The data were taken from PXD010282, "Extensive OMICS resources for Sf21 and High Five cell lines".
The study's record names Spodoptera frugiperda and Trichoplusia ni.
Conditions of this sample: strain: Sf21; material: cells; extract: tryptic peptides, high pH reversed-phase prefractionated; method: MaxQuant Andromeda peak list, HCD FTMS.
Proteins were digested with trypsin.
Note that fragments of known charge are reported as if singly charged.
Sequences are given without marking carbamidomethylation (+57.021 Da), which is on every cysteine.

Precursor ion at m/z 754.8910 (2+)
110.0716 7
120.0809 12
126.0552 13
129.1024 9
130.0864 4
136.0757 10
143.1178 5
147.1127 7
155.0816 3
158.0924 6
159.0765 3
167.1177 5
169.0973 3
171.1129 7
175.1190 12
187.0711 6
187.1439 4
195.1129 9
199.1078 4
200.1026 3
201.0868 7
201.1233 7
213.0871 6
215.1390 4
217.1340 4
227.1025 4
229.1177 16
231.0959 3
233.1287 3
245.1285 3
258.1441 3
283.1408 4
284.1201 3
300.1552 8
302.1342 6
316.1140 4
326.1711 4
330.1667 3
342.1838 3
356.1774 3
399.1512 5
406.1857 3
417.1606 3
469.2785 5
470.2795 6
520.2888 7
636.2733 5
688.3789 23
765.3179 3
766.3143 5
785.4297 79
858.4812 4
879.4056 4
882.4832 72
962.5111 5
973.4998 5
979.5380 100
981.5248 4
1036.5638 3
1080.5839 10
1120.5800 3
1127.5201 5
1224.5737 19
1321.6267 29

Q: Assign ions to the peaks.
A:
y(1) 175.12
y(4) 520.29
y(6) 688.38
y(7) 785.43
y(8) 882.48
y(9) 979.54
y(10) 1080.58
b(2) 229.12
b(3) 300.16
y(1)-NH3 158.09
y(9)-NH3 962.51
a(2) 201.12
int(DA-CO) 159.08
int(PP-CO) 167.12
int(PA) 169.10
int(TP-CO) 171.11
int(DA) 187.07
int(PP) 195.11
int(TP) 199.11
int(AE) 201.09
int(ET-H2O) 213.09
int(ET) 231.10
int(AET) 302.13
int(DAE) 316.11
int(DAET) 417.16
Imm-F 120.08

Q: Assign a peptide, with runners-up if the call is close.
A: LDAETPPPPAPTFR
Probability correct: 0.99

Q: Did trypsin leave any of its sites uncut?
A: Count: 0.

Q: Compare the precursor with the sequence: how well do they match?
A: The calculated m/z is 754.8908, so the error is +0.2 ppm.